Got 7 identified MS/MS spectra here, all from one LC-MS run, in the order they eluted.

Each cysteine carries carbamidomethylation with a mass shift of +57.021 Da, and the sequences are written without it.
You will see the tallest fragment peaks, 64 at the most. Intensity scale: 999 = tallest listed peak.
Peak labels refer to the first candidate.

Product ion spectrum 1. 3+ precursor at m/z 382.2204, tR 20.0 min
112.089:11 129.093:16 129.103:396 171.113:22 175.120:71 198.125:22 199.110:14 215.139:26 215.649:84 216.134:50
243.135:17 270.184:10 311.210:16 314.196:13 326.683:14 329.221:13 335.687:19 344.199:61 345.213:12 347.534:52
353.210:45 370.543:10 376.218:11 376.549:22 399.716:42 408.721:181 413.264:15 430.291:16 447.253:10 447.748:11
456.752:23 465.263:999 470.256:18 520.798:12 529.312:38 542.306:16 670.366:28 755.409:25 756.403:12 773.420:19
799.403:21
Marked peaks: {"175.12": "y_1+", "430.29": "y_3+", "215.65": "y_3++", "344.20": "y_5++", "408.72": "y_6++", "465.26": "y_7++", "529.31": "y_8++", "353.21": "y_8+++", "216.13": "b_2+", "329.22": "b_3+", "314.20": "y_2-NH3+", "413.26": "y_3-NH3+", "542.31": "y_4-NH3+", "670.37": "y_5-NH3+", "335.69": "y_5-NH3++", "799.40": "y_6-NH3+", "399.72": "y_6-H2O++", "456.75": "y_7-NH3++", "520.80": "y_8-NH3++", "198.13": "b_2-H2O+", "199.11": "b_2-NH3+", "311.21": "b_3-H2O+", "376.22": "precursor-H2O+++", "376.55": "precursor-NH3+++", "215.14": "internal-LE-CO", "243.14": "internal-LE", "112.09": "imm(R-NH3)"}
Likeliest peptide: SKLEQEVRR (0.99)

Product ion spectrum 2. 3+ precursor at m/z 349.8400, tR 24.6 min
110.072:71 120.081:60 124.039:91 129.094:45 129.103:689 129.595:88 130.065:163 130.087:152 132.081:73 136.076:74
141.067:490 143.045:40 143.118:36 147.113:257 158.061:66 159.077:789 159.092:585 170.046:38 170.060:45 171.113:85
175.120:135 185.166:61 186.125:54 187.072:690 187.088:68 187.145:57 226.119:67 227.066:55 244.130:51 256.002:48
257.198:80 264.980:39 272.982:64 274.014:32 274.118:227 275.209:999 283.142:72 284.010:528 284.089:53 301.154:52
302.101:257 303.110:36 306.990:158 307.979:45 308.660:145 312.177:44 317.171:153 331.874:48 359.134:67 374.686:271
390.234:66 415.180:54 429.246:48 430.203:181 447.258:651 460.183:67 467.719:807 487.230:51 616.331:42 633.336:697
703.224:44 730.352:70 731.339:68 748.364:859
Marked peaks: {"147.11": "y_1+", "275.21": "y_2+", "390.23": "y_3+", "447.26": "y_4+", "633.34": "y_5+", "317.17": "y_5++", "748.36": "y_6+", "374.69": "y_6++", "467.72": "y_8++", "171.11": "b_2+", "415.18": "b_4+", "129.10": "y_1-H2O+", "130.09": "y_1-NH3+", "257.20": "y_2-H2O+", "129.60": "y_2-NH3++", "429.25": "y_4-H2O+", "308.66": "y_5-NH3++", "730.35": "y_6-H2O+", "731.34": "y_6-NH3+", "430.20": "y_7-H2O++", "143.12": "a_2+", "159.08": "internal-GE-CO", "187.07": "internal-GE", "244.13": "internal-DK", "284.09": "internal-GED-H2O", "301.15": "internal-GDK", "302.10": "internal-GED", "359.13": "internal-DWG", "487.23": "internal-WGDK", "159.09": "imm(W)"}
Likeliest peptide: IGEDWGDKK (0.90)

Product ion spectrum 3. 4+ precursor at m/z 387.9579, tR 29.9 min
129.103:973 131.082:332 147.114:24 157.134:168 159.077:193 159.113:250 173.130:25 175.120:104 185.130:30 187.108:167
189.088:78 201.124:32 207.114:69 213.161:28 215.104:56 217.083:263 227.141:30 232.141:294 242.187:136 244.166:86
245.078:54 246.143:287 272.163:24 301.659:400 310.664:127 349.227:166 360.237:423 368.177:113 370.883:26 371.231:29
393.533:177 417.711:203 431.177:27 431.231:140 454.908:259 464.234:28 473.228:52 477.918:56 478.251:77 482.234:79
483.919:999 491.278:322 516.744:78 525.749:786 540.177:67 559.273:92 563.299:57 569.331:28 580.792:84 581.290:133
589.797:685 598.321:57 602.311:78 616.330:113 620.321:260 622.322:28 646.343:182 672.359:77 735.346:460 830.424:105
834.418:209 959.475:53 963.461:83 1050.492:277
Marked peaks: {"175.12": "y_1+", "232.14": "y_2+", "360.24": "y_3+", "491.28": "y_4+", "246.14": "y_4++", "620.32": "y_5+", "310.66": "y_5++", "735.35": "y_6+", "368.18": "y_6++", "834.42": "y_7+", "417.71": "y_7++", "963.46": "y_8+", "482.23": "y_8++", "1050.49": "y_9+", "525.75": "y_9++", "589.80": "y_10++", "393.53": "y_10+++", "646.34": "y_11++", "431.23": "y_11+++", "454.91": "y_12+++", "483.92": "y_13+++", "187.11": "b_2+", "371.23": "b_4+", "602.31": "y_5-H2O+", "301.66": "y_5-H2O++", "473.23": "y_8-H2O++", "516.74": "y_9-H2O++", "580.79": "y_10-H2O++", "581.29": "y_10-NH3++", "569.33": "b_6-NH3+", "159.11": "a_2+", "131.08": "internal-SA-CO", "157.13": "internal-AL-CO", "159.08": "internal-SA", "185.13": "internal-AL", "189.09": "internal-SE-CO", "215.10": "internal-VD", "217.08": "internal-SE", "242.19": "internal-LK", "245.08": "internal-DE", "272.16": "internal-SAL", "431.18": "internal-SEVD"}
Likeliest peptide: VSALKSEVDEMKGR (0.99)

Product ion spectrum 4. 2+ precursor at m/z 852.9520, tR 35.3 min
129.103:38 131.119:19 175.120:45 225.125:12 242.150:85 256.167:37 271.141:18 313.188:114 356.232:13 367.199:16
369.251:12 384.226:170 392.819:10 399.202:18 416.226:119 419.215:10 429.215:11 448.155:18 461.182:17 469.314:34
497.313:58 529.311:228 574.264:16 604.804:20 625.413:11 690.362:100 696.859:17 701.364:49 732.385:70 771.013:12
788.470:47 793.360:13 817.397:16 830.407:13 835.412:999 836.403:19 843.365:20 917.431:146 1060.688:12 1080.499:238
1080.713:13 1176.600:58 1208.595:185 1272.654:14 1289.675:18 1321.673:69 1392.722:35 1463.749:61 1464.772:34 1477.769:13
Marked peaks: {"175.12": "y_1+", "416.23": "y_4+", "529.31": "y_5+", "701.36": "y_7+", "830.41": "y_8+", "917.43": "y_9+", "1080.50": "y_10+", "1208.60": "y_11+", "604.80": "y_11++", "1321.67": "y_12+", "1392.72": "y_13+", "696.86": "y_13++", "1463.75": "y_14+", "732.39": "y_14++", "242.15": "b_2+", "313.19": "b_3+", "384.23": "b_4+", "497.31": "b_5+", "625.41": "b_6+", "788.47": "b_7+", "1176.60": "b_11+", "1289.68": "b_12+", "399.20": "y_4-NH3+", "225.13": "b_2-NH3+", "367.20": "b_4-NH3+", "1272.65": "b_12-NH3+", "356.23": "a_4+", "469.31": "a_5+", "256.17": "internal-AAI", "271.14": "internal-QAA"}
Likeliest peptide: LQAAIKYSEGDLPGSR (0.99)

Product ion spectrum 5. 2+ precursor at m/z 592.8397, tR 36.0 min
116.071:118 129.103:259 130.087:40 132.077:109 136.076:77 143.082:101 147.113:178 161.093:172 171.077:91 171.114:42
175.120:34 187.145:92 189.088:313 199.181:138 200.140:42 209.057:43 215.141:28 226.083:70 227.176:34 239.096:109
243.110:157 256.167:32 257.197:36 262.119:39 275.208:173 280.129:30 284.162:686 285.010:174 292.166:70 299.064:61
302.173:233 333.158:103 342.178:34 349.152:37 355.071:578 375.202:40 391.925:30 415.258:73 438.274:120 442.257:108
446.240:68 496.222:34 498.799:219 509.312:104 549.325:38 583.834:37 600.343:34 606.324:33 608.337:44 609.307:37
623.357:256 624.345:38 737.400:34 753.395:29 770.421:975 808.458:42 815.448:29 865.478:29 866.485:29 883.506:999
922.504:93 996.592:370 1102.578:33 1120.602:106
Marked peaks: {"147.11": "y_1+", "275.21": "y_2+", "438.27": "y_3+", "509.31": "y_4+", "623.36": "y_5+", "770.42": "y_6+", "883.51": "y_7+", "442.26": "y_7++", "996.59": "y_8+", "498.80": "y_8++", "549.33": "y_9++", "189.09": "b_2+", "302.17": "b_3+", "415.26": "b_4+", "129.10": "y_1-H2O+", "130.09": "y_1-NH3+", "257.20": "y_2-H2O+", "606.32": "y_5-NH3+", "753.40": "y_6-NH3+", "866.49": "y_7-NH3+", "171.08": "b_2-H2O+", "284.16": "b_3-H2O+", "161.09": "a_2+", "583.83": "precursor-H2O++", "187.15": "internal-TI-CO", "199.18": "internal-IL-CO", "215.14": "internal-TI", "227.18": "internal-IL", "262.12": "internal-FN", "292.17": "internal-YK", "333.16": "internal-FNA", "349.15": "internal-NAY", "375.20": "internal-LFN", "446.24": "internal-LFNA", "496.22": "internal-FNAY", "136.08": "imm(Y)"}
Likeliest peptide: STILFNAYKK (0.99)

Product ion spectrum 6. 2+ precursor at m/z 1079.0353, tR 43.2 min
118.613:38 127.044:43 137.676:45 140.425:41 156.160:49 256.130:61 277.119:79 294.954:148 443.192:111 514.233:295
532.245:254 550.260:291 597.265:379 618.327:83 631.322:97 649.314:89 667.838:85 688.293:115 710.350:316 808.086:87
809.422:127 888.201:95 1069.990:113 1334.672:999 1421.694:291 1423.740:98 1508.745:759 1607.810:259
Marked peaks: {"597.27": "y_5+", "710.35": "y_6+", "809.42": "y_7+", "1334.67": "y_13+", "667.84": "y_13++", "1421.69": "y_14+", "1508.75": "y_15+", "1607.81": "y_16+", "277.12": "b_2+", "550.26": "b_5+", "649.31": "b_6+", "532.25": "b_5-H2O+"}
Likeliest peptide: EFTTAVSSPGGQSVVLGSYDR (0.90)

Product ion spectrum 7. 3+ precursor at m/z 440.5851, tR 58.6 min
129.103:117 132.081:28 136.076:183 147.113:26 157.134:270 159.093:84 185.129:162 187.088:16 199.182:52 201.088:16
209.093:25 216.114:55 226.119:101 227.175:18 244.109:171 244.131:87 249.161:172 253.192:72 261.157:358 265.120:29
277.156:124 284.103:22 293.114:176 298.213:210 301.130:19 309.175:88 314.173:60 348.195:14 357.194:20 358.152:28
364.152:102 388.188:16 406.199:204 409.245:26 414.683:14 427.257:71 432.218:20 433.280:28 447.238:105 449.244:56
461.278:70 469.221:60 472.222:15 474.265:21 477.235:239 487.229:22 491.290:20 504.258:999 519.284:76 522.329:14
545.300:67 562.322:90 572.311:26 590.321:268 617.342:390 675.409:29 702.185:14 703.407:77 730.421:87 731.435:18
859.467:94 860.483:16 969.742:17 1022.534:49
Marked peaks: {"147.11": "y_1+", "261.16": "y_2+", "447.24": "y_3+", "504.26": "y_4+", "617.34": "y_5+", "309.18": "y_5++", "730.42": "y_6+", "859.47": "y_7+", "1022.53": "y_8+", "185.13": "b_2+", "298.21": "b_3+", "461.28": "b_4+", "590.32": "b_5+", "703.41": "b_6+", "129.10": "y_1-H2O+", "244.13": "y_2-NH3+", "487.23": "y_4-NH3+", "572.31": "b_5-H2O+", "157.13": "a_2+", "433.28": "a_4+", "562.32": "a_5+", "675.41": "a_6+", "199.18": "internal-LI-CO", "216.11": "internal-GW-CO", "227.18": "internal-LI", "244.11": "internal-GW", "249.16": "internal-IY-CO", "265.12": "internal-YE-CO", "277.16": "internal-IY", "293.11": "internal-YE", "301.13": "internal-WN", "357.19": "internal-IGW", "358.15": "internal-GWN", "388.19": "internal-IYE-H2O", "406.20": "internal-IYE", "519.28": "internal-LIYE", "136.08": "imm(Y)", "159.09": "imm(W)"}
Likeliest peptide: ALIYEIIGWNK (0.99)

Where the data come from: The origin of the sample is Homo sapiens. Enzyme: trypsin. The fragmentation method was HCD.